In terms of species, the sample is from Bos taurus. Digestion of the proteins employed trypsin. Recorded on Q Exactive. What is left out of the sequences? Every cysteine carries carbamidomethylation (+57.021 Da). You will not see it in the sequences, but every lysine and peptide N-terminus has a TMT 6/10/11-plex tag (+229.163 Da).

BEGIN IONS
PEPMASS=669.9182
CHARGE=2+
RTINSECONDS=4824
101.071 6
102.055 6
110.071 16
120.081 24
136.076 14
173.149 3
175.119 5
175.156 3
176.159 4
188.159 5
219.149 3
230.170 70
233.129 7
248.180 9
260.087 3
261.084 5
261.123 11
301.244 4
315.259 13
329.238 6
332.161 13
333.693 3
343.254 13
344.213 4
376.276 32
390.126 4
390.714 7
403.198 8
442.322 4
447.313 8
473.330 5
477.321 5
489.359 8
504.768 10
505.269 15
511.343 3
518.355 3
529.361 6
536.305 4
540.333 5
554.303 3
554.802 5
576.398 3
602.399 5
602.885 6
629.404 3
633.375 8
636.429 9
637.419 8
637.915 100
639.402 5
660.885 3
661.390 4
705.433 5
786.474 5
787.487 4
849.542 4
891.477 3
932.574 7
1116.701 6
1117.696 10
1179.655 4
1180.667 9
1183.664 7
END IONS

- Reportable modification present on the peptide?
  Yes, this peptide carries oxidation on M2.

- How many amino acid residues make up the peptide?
  It contains 7 residues.

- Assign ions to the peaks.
  parent-CH4SO^2+ 637.915, cleaved tag 230.170, y1 376.276, immonium F 120.081, b1 343.254, a1 315.259, y3 636.429, y2 489.359, y6-CH4SO 932.574, b3-CH4SO 540.333, b4-CH4SO 639.402, b5-CH4SO 786.474, y5 849.542

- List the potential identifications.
  - LM(+15.99)NVFLK (90%)

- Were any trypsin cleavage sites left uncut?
  There are none.

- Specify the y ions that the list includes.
  y1, y2, y3 and y5.